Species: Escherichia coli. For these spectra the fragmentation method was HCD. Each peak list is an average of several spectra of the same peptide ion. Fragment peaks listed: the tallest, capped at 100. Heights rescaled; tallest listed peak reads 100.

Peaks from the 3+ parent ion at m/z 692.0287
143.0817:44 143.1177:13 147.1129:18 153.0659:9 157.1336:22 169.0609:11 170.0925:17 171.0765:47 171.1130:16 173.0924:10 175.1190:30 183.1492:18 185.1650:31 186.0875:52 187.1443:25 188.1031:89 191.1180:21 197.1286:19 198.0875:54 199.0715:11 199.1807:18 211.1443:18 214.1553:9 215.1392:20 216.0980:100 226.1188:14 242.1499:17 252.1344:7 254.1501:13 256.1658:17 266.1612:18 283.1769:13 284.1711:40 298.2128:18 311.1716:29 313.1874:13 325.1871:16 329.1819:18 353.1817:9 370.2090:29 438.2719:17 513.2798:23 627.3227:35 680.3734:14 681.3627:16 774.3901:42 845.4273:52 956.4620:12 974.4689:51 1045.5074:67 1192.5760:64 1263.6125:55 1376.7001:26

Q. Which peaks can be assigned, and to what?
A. y1 (147.11), y2 (284.17), y4 (513.28), y6 (774.39), y7 (845.43), y8 (974.47), y9 (1045.51), y10 (1192.58), y11 (1263.61), y12 (1376.70), b2 (216.10), b3 (329.18), y2-H2O (266.16), y8-H2O (956.46), b2-H2O (198.09), b2-NH3 (199.07), b3-H2O (311.17), b7-H2O (680.37), b7-NH3 (681.36), a2 (188.10), int. LG-CO (143.12), int. LG (171.11), int. GQ (186.09), int. TL-CO (187.14), int. TL-H2O (197.13), int. QL-CO (214.16), int. TL (215.14), int. QL (242.15), int. ALA (256.17), int. LAL (298.21), int. QLA (313.19), int. GQLA (370.21)

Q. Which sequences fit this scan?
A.
1. NTLGQLALAFAEAFNTQHK	near certain, 99%